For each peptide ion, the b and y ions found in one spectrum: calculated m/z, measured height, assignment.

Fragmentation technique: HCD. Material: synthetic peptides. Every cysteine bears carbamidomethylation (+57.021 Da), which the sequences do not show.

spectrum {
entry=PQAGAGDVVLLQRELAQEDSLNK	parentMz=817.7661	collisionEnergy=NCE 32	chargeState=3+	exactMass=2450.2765
     Ion m/z       I(rel)   annotation
     147.113           20           y1
     226.119          100           b2
     261.156           35           y2
     297.156           33           b3
     354.177            6           b4
     374.240            6           y3
     425.214            5           b5
     461.272           19           y4
     576.299            8           y5
     597.263            6           b7
     696.331            6           b8
     705.341            5           y6
     772.407            7       y13 2+
     795.400            7           b9
     828.949            7       y14 2+
     833.400            9           y7
     878.484           10       y15 2+
     904.437            7           y8
     928.018           12       y16 2+
    1014.042            9       y18 2+
    1049.561            9       y19 2+
    1078.071           19       y20 2+
    1113.590           43       y21 2+
    1177.619            6       y22 2+
}

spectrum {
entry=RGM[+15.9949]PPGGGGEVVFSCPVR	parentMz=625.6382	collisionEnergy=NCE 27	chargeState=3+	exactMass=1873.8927
     Ion m/z       I(rel)   annotation
     175.119            3           y1
     266.139            2        y4 2+
     361.165           12           b3
     363.671            3        b8 2+
     371.240           14           y3
     383.189           10        y6 2+
     392.182            5        b9 2+
     432.723            6        y7 2+
     456.703           35       b10 2+
     506.237           33       b11 2+
     531.271           18           y4
     555.772           15       b12 2+
     618.303           52           y5
     629.306            6       b13 2+
     669.314            2           b7
     672.822            3       b14 2+
     726.335            6           b8
     765.371          100           y6
     783.357           12           b9
     864.440           64           y7
     912.399           84          b10
     963.508           10           y8
    1011.468           44          b11
    1110.536           14          b12
}

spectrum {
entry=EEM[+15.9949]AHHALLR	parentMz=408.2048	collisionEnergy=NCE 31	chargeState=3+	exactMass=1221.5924
     Ion m/z       I(rel)   annotation
     175.119           30           y1
     201.147            1        y3 2+
     236.666            1        y4 2+
     259.092            2           b2
     288.203           31           y2
     305.195           62        y5 2+
     373.725           66        y6 2+
     401.287           57           y3
     409.243           33        y7 2+
     472.324          100           y4
     482.761           19        y8 2+
     547.282            2        y9 2+
     609.383           91           y5
     746.442            6           y6
     817.479            3           y7
}